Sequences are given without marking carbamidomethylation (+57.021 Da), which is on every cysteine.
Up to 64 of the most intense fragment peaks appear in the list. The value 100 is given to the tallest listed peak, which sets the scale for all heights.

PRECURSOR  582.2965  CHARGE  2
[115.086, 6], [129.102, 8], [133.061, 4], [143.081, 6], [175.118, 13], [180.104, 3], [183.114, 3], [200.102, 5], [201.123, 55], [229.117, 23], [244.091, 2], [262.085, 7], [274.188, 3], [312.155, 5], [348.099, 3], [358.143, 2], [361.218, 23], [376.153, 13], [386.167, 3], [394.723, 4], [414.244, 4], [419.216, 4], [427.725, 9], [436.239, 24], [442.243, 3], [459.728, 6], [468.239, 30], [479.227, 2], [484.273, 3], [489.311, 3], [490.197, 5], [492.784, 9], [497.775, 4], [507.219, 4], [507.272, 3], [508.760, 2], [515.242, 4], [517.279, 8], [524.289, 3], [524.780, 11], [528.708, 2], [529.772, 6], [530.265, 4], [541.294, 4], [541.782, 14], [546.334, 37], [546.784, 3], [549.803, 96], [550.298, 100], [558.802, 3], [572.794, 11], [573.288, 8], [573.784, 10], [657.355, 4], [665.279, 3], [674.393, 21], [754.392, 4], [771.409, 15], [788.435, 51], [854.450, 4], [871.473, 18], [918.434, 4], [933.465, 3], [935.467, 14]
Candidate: DLM[+15.9949]NQGKSVR
Certainty: near certain
Modified residues: oxidation on M3
Formula: C46H82N16O17S
Error: +1.7 ppm
Explained intensity: 66%
Backbone bonds with an ion: 9 of 9
Protein: All-trans-retinol dehydrogenase [NAD(+)] ADH4 (ADH4, P08319)
Neutral mass: 1162.578 Da
Residues whose order the peaks leave open: none
Fragment matches: y1 at 175.118, a2 at 201.123, b2 at 229.117, int M[+15.9949]N at 262.085, y2 at 274.188, b3-CH4SO at 312.155, b3-H2O at 358.143, y3 at 361.218, b3 at 376.153, y7²⁺ at 394.723, y8-CH4SO²⁺ at 436.239, y8-NH3²⁺ at 459.728, y8²⁺ at 468.239, y4 at 489.311, b4 at 490.197, y9-CH4SO²⁺ at 492.784, y9²⁺ at 524.780, y5 at 546.334, p-CH4SO²⁺ at 550.298, p-H2O²⁺ at 573.288, p-NH3²⁺ at 573.784, y6 at 674.393, y7-NH3 at 771.409, y7 at 788.435, y8-CH4SO at 871.473, y8 at 935.467

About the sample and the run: Sample: Homo sapiens. The method of fragmentation was HCD.